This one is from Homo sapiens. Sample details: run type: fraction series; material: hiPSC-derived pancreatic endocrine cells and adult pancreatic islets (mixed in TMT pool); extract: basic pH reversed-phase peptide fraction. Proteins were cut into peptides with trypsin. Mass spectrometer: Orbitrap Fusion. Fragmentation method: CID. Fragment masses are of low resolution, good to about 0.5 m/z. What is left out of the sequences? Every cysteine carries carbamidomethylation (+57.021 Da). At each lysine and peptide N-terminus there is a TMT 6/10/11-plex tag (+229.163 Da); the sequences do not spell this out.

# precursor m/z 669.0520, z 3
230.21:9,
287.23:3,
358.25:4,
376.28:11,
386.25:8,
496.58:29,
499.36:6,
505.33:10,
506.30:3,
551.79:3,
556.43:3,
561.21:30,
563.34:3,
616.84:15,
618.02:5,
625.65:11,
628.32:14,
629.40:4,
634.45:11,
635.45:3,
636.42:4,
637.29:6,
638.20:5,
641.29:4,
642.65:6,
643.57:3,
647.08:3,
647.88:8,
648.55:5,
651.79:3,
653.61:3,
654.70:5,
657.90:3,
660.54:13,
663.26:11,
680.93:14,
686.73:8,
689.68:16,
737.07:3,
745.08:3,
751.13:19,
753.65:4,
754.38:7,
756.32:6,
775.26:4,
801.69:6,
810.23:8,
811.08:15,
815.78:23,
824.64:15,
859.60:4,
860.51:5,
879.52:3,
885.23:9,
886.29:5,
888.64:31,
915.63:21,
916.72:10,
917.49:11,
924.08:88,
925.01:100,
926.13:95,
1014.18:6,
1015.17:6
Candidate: GVLEQEEKEEK
Probability correct: 99%
Modified residues: only the fixed ones | Elemental formula: C79[13C]12H152N17[15N]3O29 | Monoisotopic mass: 2004.1348 Da | Protein: Calmegin (CLGN, O14967) | Taxon: Homo sapiens | Neutral mass: 2004.134 Da
Annotated peaks:
287.23,b1
376.28,y1
386.25,b2
496.58,y4(2+)
499.36,b3
505.33,y2
506.30,y2 iso1
561.21,y5(2+)
625.65,y6(2+)
628.32,b4
629.40,b4 iso1
634.45,y3
635.45,y3 iso1
663.26,p-H2O(3+)
686.73,b8(2+)
689.68,y7(2+)
751.13,b9(2+)
756.32,b5
815.78,b10(2+)